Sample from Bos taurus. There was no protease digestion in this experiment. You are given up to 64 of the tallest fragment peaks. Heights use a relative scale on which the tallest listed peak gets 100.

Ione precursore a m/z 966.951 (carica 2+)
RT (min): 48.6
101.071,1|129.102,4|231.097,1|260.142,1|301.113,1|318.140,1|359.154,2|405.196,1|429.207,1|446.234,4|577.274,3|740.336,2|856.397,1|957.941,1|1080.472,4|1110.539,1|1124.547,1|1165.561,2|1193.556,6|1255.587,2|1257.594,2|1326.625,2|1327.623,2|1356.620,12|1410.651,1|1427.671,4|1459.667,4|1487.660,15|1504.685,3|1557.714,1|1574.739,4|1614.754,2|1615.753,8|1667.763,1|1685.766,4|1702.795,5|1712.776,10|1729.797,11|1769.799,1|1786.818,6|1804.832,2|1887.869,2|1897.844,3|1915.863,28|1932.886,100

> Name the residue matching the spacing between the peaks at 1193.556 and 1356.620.
The interval measures 163.064 and matches tyrosine (Y), residue mass 163.063.

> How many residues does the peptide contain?
Residues: 16.

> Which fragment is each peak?
318.140 (y3), 446.234 (y4), 577.274 (y5), 740.336 (y6), 1124.547 (y9), 1255.587 (y10), 1326.625 (y11), 1427.671 (y12), 1574.739 (y13), 1702.795 (y14), 231.097 (b2), 359.154 (b3), 1080.472 (b9), 1193.556 (b10), 1356.620 (b11), 1487.660 (b12), 1615.753 (b13), 1729.797 (b14), 1786.818 (b15), 301.113 (y3-NH3), 429.207 (y4-NH3), 1410.651 (y12-NH3), 1557.714 (y13-NH3), 1685.766 (y14-NH3), 1712.776 (b14-NH3), 856.397 (b14-H2O(2+)), 1769.799 (b15-NH3), 1165.561 (a10), 1459.667 (a12), 957.941 (p-H2O(2+)), 1932.886 (p), 260.142 (internal MK), 101.071 (immonium Q), 1327.623 (y11 M+1)

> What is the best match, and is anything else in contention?
TEQFTAMRDLYMKNGQ
How sure: confident
Other candidates: none found

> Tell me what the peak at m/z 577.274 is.
m/z 577.274 is y5: the last 5 residues (MKNGQ), charge 1+.

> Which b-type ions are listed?
b2, b3, b9, b10, b11, b12, b13, b14 and b15.

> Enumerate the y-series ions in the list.
y3, y4, y5, y6, y9, y10, y11, y12, y13 and y14.

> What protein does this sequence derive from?
Ras-related protein Rap-1A (RAP1A, P62833), residues 61 to 76; number of other genes with the same peptide: 2.